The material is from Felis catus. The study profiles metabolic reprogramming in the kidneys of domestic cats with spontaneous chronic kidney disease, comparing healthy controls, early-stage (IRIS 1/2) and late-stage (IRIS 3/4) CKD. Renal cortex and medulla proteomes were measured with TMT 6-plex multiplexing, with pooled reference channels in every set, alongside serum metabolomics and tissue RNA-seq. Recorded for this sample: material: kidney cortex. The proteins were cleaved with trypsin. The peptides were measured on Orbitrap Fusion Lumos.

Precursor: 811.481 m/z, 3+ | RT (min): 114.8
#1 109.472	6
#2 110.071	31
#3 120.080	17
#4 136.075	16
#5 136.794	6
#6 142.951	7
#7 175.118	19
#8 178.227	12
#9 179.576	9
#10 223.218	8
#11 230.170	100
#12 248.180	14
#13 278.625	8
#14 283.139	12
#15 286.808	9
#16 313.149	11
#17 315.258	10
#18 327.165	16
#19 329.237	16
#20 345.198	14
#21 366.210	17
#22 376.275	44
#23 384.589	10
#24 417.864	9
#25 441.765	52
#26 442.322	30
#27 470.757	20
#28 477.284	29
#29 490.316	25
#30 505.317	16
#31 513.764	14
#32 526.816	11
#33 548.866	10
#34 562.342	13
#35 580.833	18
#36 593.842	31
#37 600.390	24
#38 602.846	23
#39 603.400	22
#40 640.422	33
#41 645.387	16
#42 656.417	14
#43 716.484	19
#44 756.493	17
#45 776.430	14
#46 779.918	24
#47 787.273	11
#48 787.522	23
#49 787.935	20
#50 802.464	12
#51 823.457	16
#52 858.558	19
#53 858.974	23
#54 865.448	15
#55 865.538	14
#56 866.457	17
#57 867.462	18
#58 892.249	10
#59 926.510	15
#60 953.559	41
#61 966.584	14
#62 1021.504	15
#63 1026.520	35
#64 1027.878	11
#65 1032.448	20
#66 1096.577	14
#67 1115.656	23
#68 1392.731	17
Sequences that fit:
  [TMT6plex]-VLPTPQTHTIQEAALLNK[TMT6plex]: 99%
Bond coverage: 13 of 17 | Source protein: Transglutaminase-like domain-containing protein (EPB42, A0ABI7ZGA9) | Location: 228-245 | Species: Felis catus | Residues the ladder does not order: P3-T4, P5-Q6, H8-T9, Q11-E12
Fragment matches: whole tag (230.170) | y1 (376.275) | b4 (640.422) | b9-H2O 2+ (593.842) | immonium H (110.071) | b2 (442.322) | y2 (490.316) | y5 (787.522) | b9 2+ (602.846) | b14 2+ (858.974) | y8 (1115.656) | y3 (603.400) | b12 2+ (787.935) | y4 (716.484) | y6 (858.558) | b1 (329.237) | b13 2+ (823.457) | int. TPQ (327.165) | b6 (865.538) | b7 (966.584)